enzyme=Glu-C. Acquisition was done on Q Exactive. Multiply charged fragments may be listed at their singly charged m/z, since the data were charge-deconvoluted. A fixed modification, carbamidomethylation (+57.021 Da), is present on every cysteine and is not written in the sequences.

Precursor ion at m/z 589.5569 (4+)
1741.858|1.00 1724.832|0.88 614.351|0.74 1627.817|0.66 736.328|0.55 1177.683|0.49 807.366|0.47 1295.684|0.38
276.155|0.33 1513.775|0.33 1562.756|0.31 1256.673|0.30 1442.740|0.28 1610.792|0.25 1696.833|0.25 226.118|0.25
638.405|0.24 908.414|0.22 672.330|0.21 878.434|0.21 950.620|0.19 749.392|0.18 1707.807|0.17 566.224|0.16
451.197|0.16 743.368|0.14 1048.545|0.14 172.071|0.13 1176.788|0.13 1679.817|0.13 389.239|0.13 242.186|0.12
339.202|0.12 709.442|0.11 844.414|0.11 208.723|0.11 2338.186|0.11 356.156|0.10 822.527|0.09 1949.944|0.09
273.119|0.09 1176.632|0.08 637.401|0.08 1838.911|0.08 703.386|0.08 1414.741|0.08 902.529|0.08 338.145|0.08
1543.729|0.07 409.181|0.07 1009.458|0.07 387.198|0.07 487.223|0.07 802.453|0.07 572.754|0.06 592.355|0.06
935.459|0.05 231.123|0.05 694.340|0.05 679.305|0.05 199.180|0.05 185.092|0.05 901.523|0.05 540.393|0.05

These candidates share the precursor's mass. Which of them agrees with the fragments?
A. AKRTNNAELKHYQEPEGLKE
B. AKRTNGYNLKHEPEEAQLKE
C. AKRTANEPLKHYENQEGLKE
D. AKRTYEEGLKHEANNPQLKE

Best fit: D

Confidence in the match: firm
Peak assignments:
* 276.155 = y2+
* 389.239 = y3+
* 614.351 = y5+
* 749.392 = b6+
* 878.434 = b7+
* 935.459 = b8+
* 1048.545 = b9+
* 1176.632 = b10+
* 1442.740 = b12+
* 1513.775 = b13+
* 1627.817 = b14+
* 1741.858 = b15+
* 1838.911 = b16+
* 1295.684 = b11-H2O+
* 1610.792 = b14-NH3+
* 1724.832 = b15-NH3+
* 1949.944 = b17-NH3+
* 1414.741 = a12+
* 226.118 = internal PQ
* 242.186 = internal LK
* 338.145 = internal HEA
* 339.202 = internal PQL